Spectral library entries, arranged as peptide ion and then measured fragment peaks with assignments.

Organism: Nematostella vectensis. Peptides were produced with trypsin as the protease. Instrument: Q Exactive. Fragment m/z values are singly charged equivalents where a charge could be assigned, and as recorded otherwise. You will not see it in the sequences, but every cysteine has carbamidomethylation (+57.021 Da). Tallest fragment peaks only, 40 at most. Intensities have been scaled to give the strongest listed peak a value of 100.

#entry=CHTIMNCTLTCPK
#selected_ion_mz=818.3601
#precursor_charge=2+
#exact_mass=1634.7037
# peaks
Ion at 129.1025, int. 14 y1-H2O
Ion at 133.0436, int. 5 a1
Ion at 138.0556, int. 2
Ion at 147.1129, int. 8 y1
Ion at 207.0889, int. 5
Ion at 225.0822, int. 4
Ion at 226.1556, int. 9 y2-H2O
Ion at 239.1137, int. 2 internal HT
Ion at 242.1518, int. 4
Ion at 244.1654, int. 36 y2
Ion at 253.0752, int. 10
Ion at 270.1008, int. 7 a2
Ion at 281.0699, int. 26
Ion at 298.0967, int. 100 b2
Ion at 337.1101, int. 5
Ion at 381.1338, int. 14 b3-H2O
Ion at 382.1237, int. 5
Ion at 399.1451, int. 26 b3
Ion at 404.1959, int. 15 y3
Ion at 494.2151, int. 9 b4-H2O
Ion at 505.2454, int. 12 y4
Ion at 512.2345, int. 7 b4
Ion at 630.3162, int. 4
Ion at 643.2760, int. 4 b5
Ion at 719.3834, int. 6 y6
Ion at 729.3361, int. 7 y12-H2O++
Ion at 738.3458, int. 2 y12++
Ion at 738.8530, int. 2 y12++ isotope
Ion at 757.3198, int. 4 b6
Ion at 765.8213, int. 7
Ion at 766.3382, int. 5
Ion at 800.8517, int. 4
Ion at 879.4176, int. 7 y7
Ion at 993.4439, int. 15 y8
Ion at 1124.4886, int. 32 y9
Ion at 1237.5790, int. 24 y10
Ion at 1320.6320, int. 10 y11-H2O
Ion at 1338.6216, int. 38 y11
Ion at 1617.6930, int. 32
Ion at 1818.9344, int. 10
Certainty: 99%

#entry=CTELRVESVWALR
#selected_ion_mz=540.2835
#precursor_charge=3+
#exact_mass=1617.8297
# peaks
Ion at 116.0171, int. 7
Ion at 118.6542, int. 7
Ion at 120.0812, int. 54
Ion at 129.1021, int. 14
Ion at 130.0653, int. 6
Ion at 132.5209, int. 6
Ion at 133.0430, int. 12 a1
Ion at 136.0755, int. 10
Ion at 149.2260, int. 7
Ion at 159.0917, int. 28 Imm-W
Ion at 175.1192, int. 44 y1
Ion at 189.0686, int. 9
Ion at 234.0907, int. 8 a2
Ion at 252.9045, int. 27
Ion at 259.1824, int. 11
Ion at 287.1732, int. 9
Ion at 299.5925, int. 8
Ion at 444.6197, int. 7
Ion at 448.5662, int. 8
Ion at 480.2594, int. 9
Ion at 488.2416, int. 8
Ion at 534.2762, int. 8 p-H2O+++
Ion at 534.9470, int. 10
Ion at 545.3197, int. 71 y4
Ion at 573.3369, int. 11
Ion at 680.3781, int. 13
Ion at 706.4224, int. 9
Ion at 707.8856, int. 8
Ion at 729.8997, int. 50
Ion at 730.9163, int. 13
Ion at 731.4123, int. 30
Ion at 860.4695, int. 8 y7
Ion at 1147.1066, int. 9
Ion at 1228.7166, int. 28 y10
Ion at 1357.7600, int. 100 y11
Certainty: 99%

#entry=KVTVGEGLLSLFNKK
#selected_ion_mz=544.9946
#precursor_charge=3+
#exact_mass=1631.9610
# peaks
Ion at 113.0712, int. 10
Ion at 120.0811, int. 36 Imm-F
Ion at 129.1024, int. 90 y1-H2O
Ion at 136.0757, int. 30
Ion at 143.0814, int. 10
Ion at 143.1177, int. 9
Ion at 147.1125, int. 15 y1
Ion at 159.0918, int. 10
Ion at 171.1492, int. 10
Ion at 173.1288, int. 32 internal VT-CO
Ion at 175.1192, int. 27
Ion at 183.1494, int. 16
Ion at 185.1649, int. 9
Ion at 199.1812, int. 11
Ion at 201.1232, int. 25 internal VT
Ion at 211.1436, int. 11 b2-NH3
Ion at 226.1184, int. 16
Ion at 227.1023, int. 12
Ion at 310.1402, int. 9
Ion at 374.2151, int. 24
Ion at 389.2511, int. 11 y3
Ion at 460.2495, int. 11
Ion at 473.2855, int. 15
Ion at 536.3199, int. 37 y4
Ion at 604.3248, int. 9
Ion at 644.3766, int. 14
Ion at 649.4033, int. 13 y5
Ion at 671.3714, int. 42 b7
Ion at 736.4363, int. 100 y6
Ion at 753.4394, int. 11
Ion at 765.4254, int. 17
Ion at 784.4590, int. 47 b8
Ion at 849.5197, int. 57 y7
Ion at 872.4818, int. 11
Ion at 975.5638, int. 21
Ion at 1205.6866, int. 20 y11
Ion at 1239.6075, int. 9
Ion at 1405.7990, int. 41 y13
Ion at 1420.7264, int. 12
Ion at 1632.9760, int. 55 p
Certainty: 99%

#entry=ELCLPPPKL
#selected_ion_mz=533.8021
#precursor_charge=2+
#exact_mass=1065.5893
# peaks
Ion at 175.1191, int. 17
Ion at 199.1807, int. 9
Ion at 215.1389, int. 15 a2
Ion at 246.1270, int. 9
Ion at 251.1028, int. 19
Ion at 251.1497, int. 12
Ion at 257.1401, int. 9
Ion at 285.1346, int. 25
Ion at 288.2029, int. 9
Ion at 324.1451, int. 17
Ion at 342.1562, int. 24
Ion at 357.2492, int. 10 y3
Ion at 385.1538, int. 47 b3-H2O
Ion at 385.1987, int. 11
Ion at 401.2869, int. 9
Ion at 403.1641, int. 12 b3
Ion at 445.2020, int. 15
Ion at 454.3043, int. 33 y4
Ion at 454.7643, int. 7
Ion at 473.1960, int. 58
Ion at 551.3553, int. 100 y5
Ion at 558.2887, int. 11
Ion at 564.3510, int. 23
Ion at 586.2810, int. 25
Ion at 664.4381, int. 12 y6
Ion at 693.3918, int. 35
Ion at 699.3425, int. 15
Ion at 821.4915, int. 11
Ion at 824.4709, int. 11 y7
Ion at 838.4485, int. 23
Ion at 908.5181, int. 19
Ion at 911.4964, int. 7
Ion at 1023.5451, int. 21
Ion at 1065.5461, int. 7
Ion at 1120.5623, int. 8
Ion at 1137.5917, int. 33
Ion at 1283.6331, int. 8
Ion at 1300.6506, int. 23
Ion at 1415.6783, int. 47
Ion at 1526.7142, int. 38
Certainty: 99%